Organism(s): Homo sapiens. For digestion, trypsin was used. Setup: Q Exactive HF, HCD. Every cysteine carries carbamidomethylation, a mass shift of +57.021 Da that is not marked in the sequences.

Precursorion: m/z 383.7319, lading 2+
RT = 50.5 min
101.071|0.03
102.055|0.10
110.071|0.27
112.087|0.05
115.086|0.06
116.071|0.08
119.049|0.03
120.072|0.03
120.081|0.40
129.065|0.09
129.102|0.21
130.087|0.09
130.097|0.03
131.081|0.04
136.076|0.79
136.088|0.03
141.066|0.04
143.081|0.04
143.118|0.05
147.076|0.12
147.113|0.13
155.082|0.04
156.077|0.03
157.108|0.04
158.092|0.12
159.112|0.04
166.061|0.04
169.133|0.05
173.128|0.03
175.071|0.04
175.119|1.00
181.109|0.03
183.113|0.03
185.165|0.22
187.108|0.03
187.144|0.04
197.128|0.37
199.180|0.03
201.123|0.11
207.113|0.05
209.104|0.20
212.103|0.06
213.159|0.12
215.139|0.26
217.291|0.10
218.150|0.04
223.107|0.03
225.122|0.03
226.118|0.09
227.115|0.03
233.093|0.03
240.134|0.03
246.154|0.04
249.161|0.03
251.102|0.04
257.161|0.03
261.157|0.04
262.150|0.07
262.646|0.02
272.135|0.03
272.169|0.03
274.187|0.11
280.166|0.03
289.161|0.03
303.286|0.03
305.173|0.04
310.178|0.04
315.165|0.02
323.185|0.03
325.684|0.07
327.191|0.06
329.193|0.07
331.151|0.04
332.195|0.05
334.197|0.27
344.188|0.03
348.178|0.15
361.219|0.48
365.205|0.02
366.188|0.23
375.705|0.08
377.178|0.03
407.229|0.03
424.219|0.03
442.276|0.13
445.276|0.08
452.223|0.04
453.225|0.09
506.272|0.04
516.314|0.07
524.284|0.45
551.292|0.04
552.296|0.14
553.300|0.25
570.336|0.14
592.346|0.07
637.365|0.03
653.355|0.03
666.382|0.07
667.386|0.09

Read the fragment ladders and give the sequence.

Charge 2+ and m/z 383.7319 put the neutral mass of the precursor at 765.449 Da.

y series | from C-terminus | start H2O + H+ (19.018):
y1 175.119: +156.101 = R
y2 272.169: +97.050 = P
y3 329.193: +57.024 = G
y4 442.276: +113.083 = L/I
y5 570.336: +128.060 = Q
y6 667.386: +97.050 = P
Remainder from the last y ion to MH+: 99.07 = V

b ions in order from the N-terminus, measured from a proton (1.007):
b2 197.128: +196.121 = a gap (could be P + V, in either order)
b ion 592.346: +395.218 = an unresolved gap
What remains between the final b ion and the whole peptide (MH+, less water)? 156.10 = R

Peptide: VPQLGPR | calculated mass: 765.450 Da. The mass differences alone cannot distinguish L from I.

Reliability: 0.99
Matched peaks: immonium Q (101.07), immonium R-NH3 (112.09), y1-H2O (157.11), y1-NH3 (158.09), a2 (169.13), y1 (175.12), b2 (197.13), y2 (272.17), y6-NH3^2 (325.68), y3 (329.19), y6^2 (334.20), y4 (442.28), y5 (570.34), b6 (592.35), y6 (667.39)